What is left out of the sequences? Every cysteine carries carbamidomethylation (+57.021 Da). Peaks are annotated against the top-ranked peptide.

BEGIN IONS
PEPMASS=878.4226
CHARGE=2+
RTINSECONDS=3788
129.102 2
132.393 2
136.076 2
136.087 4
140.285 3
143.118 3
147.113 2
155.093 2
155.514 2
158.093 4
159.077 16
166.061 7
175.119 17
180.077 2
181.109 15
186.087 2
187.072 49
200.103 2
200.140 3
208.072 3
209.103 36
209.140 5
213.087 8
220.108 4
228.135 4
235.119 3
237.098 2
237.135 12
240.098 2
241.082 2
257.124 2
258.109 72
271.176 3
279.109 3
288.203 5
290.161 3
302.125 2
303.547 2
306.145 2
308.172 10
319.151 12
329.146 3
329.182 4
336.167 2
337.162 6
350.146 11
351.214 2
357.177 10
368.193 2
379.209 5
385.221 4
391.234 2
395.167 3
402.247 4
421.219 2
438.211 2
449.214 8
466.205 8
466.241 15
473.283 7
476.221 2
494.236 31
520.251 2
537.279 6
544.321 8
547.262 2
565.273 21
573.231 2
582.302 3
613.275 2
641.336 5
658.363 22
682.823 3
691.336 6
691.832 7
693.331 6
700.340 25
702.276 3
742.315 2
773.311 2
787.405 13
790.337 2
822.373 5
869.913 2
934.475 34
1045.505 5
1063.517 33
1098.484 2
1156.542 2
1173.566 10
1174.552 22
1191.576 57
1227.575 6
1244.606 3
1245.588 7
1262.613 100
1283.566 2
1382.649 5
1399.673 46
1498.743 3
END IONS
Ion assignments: y1-NH3 = 158.093, a2 = 159.077, y1 = 175.119, int HA-CO = 181.109, int NA = 186.087, b2 = 187.072, int AQ = 200.103, int NL-CO = 200.140, int HA = 209.103, int VH-CO = 209.140, int NL = 228.135, int VH = 237.135, b3-H2O = 240.098, int NAA = 257.124, b3 = 258.109, y2-NH3 = 271.176, y2 = 288.203, int AVH = 308.172, int AQE = 329.146, a4 = 329.182, int HAQ = 337.162, b4 = 357.177, int AAVH = 379.209, y3-NH3 = 385.221, y3 = 402.247, int HAQE = 466.205, a5 = 466.241, y4 = 473.283, b5-H2O = 476.221, b5 = 494.236, a6 = 537.279, y5 = 544.321, b6-H2O = 547.262, b6 = 565.273, y6-NH3 = 641.336, y6 = 658.363, y12-H2O++ = 691.336, y12-NH3++ = 691.832, b7 = 693.331, y12++ = 700.340, y7 = 787.405, b8 = 822.373, parent-NH3++ = 869.913, y8 = 934.475, y9-H2O = 1045.505, y9 = 1063.517, b10 = 1098.484, y10-H2O = 1173.566, y10-NH3 = 1174.552, y10 = 1191.576, y11-H2O = 1244.606, y11-NH3 = 1245.588, y11 = 1262.613, b12 = 1283.566, y12-NH3 = 1382.649, y12 = 1399.673, y13 = 1498.743
Ranking:
- DAAVHAQEFENAANLR	almost certain, 99%
PTMs: none
Chemical formula: C74H114N24O26
Error: -1.7 ppm
Intensity explained: 85%
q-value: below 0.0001
Protein: ATP-dependent Clp protease ATP-binding subunit ClpC (clpC, Q99W78)
Location: 428-443
Species: Staphylococcus aureus

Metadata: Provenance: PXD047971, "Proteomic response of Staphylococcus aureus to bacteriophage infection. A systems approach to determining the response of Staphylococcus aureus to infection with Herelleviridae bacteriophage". Derived from Staphylococcus aureus. Experimental condition: strain: SA191REV (sequence type 239); material: cells; medium: LB. Protease used: trypsin. Mass spectrometer used: Q Exactive HF.